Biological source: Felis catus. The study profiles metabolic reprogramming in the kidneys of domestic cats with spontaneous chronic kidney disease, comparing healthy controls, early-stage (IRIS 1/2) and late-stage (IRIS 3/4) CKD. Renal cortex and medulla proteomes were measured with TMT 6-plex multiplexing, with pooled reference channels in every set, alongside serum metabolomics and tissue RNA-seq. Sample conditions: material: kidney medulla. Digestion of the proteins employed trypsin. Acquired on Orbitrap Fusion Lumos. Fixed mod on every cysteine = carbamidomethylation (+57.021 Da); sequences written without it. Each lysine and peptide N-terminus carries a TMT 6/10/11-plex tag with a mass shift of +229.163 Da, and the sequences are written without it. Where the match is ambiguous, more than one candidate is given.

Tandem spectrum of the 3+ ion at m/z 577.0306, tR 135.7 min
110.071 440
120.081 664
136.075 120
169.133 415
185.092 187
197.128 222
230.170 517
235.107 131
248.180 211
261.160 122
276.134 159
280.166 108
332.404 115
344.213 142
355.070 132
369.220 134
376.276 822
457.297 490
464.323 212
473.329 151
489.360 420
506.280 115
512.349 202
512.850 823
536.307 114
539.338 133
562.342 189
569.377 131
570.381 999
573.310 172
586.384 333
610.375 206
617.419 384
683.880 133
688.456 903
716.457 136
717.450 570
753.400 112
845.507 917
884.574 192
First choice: NLLFQPVAQLK, almost certain, 99%
Modified residues: only the fixed ones
Chemical formula: C76[13C]8H139N17[15N]2O19
Share of listed intensity explained: 63%
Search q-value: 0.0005
From protein: ATP-dependent 6-phosphofructokinase (PFKP, A0ABI7YTJ9)
Position in protein: 909-919
Neutral mass: 1728.070 Da
Fragment matches: 120.081 (immonium F) | 169.133 (int PV-CO) | 197.128 (int PV) | 230.170 (whole tag) | 261.160 (int LF) | 276.134 (int FQ) | 344.213 (b1) | 376.276 (y1) | 457.297 (b2) | 489.360 (y2) | 570.381 (b3) | 617.419 (y3) | 688.456 (y4) | 717.450 (b4) | 845.507 (b5) | 884.574 (y6)